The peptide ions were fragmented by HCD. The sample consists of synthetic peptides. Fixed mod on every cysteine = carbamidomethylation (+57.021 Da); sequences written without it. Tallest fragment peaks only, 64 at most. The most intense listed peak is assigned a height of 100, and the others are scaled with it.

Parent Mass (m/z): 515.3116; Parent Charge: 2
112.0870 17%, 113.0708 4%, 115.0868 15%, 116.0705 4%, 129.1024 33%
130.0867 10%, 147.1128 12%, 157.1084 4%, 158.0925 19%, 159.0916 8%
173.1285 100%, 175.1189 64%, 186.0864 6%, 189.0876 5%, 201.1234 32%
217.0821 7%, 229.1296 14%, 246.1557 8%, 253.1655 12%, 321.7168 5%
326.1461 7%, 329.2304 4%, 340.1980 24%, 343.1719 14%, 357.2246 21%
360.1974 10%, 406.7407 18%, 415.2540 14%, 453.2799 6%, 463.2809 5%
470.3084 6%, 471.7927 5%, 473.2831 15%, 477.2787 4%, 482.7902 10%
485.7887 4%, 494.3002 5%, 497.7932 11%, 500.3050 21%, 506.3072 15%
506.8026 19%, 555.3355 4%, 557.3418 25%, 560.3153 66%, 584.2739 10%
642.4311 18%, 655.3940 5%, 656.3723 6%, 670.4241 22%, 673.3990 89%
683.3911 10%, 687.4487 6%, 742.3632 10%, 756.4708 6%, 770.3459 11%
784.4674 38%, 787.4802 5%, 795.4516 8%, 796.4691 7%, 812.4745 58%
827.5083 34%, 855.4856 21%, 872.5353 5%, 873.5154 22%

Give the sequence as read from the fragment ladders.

The precursor appears at m/z 515.3116 with charge 2+; its neutral mass is 1028.609 Da.

In the y series, reading runs from the C-terminus and begins at water plus a proton (19.018):
y1 175.1189: +156.1011 = R
y2 246.1557: +71.0368 = A
y3 360.1974: +114.0417 = N
y4 473.2831: +113.0857 = L/I
y5 560.3153: +87.0322 = S
y6 673.3990: +113.0837 = L/I
From the last y ion to the whole peptide (MH+): 356.22 = residues not identified by this step

The b ladder begins at 1.007 (a proton) and is read from the N-terminus:
b2 201.1234: +200.1161 = a gap, perhaps L/I + S, or T + V
b3 357.2246: +156.1012 = R
b4 470.3084: +113.0838 = L/I
b5 557.3418: +87.0334 = S
b6 670.4241: +113.0823 = L/I
b7 784.4674: +114.0433 = N
From the final b ion to the whole peptide (MH+ minus water): 227.14 = a gap, perhaps A + R, or L/I + N, or Q + V

Reading, N- to C-terminus: <200.1161>RLSLNAR (unresolved stretches are given as masses). Each L may be isoleucine.

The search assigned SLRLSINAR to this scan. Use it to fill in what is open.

Gap 200.1161 -> SL (200.116)
Its calculated mass is 1028.609 Da, and the precursor gives 1028.609.

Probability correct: 99%
Fragment ions:
| m/z | ion |
|---|---|
| 112.0870 | imm R-NH3 |
| 157.1084 | y1-H2O |
| 158.0925 | y1-NH3 |
| 173.1285 | a2 |
| 175.1189 | y1 |
| 186.0864 | internal NA |
| 201.1234 | b2 |
| 229.1296 | y2-NH3 |
| 246.1557 | y2 |
| 329.2304 | a3 |
| 340.1980 | b3-NH3 |
| 343.1719 | y3-NH3 |
| 357.2246 | b3 |
| 360.1974 | y3 |
| 406.7407 | y7-NH3^2 |
| 415.2540 | y7^2 |
| 453.2799 | b4-NH3 |
| 463.2809 | y8-NH3^2 |
| 470.3084 | b4 |
| 471.7927 | y8^2 |
| 473.2831 | y4 |
| 506.3072 | precursor-H2O^2 |
| 506.8026 | precursor-NH3^2 |
| 557.3418 | b5 |
| 560.3153 | y5 |
| 642.4311 | a6 |
| 655.3940 | y6-H2O |
| 656.3723 | y6-NH3 |
| 670.4241 | b6 |
| 673.3990 | y6 |
| 756.4708 | a7 |
| 784.4674 | b7 |
| 812.4745 | y7-NH3 |